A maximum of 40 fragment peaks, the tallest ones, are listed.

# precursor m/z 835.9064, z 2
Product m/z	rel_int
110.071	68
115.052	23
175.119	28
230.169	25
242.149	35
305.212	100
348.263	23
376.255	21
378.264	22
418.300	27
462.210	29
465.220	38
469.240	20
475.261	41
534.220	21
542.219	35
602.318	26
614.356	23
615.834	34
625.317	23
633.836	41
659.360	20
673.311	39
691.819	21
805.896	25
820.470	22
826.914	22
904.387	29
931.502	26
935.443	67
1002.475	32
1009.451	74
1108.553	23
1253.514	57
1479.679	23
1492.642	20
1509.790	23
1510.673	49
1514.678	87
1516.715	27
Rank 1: (tmtpro)-LEDSVTYHC(cam)SR (90%)
Precursor error: -4.3 ppm | Share of listed intensity explained: 33% | Cleavages seen: 4 of 10 | Source protein: Complement factor B (CFB, P00751)
Assigned peaks:
175.119	y1
1009.451	y8
1253.514	y10
418.300	b1
625.317	b8²⁺
542.219	y4-NH3
931.502	b6-H2O
826.914	p-H2O²⁺
110.071	immonium H
305.212	intact tag

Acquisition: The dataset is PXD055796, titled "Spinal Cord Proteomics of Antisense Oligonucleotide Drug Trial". The biological material was derived from Homo sapiens. Sample details: run type: fraction series; material: spinal cord tissue; extract: high-pH reversed-phase peptide fraction; fraction: 54. The proteins underwent trypsin digestion. Setup: Orbitrap Astral, HCD.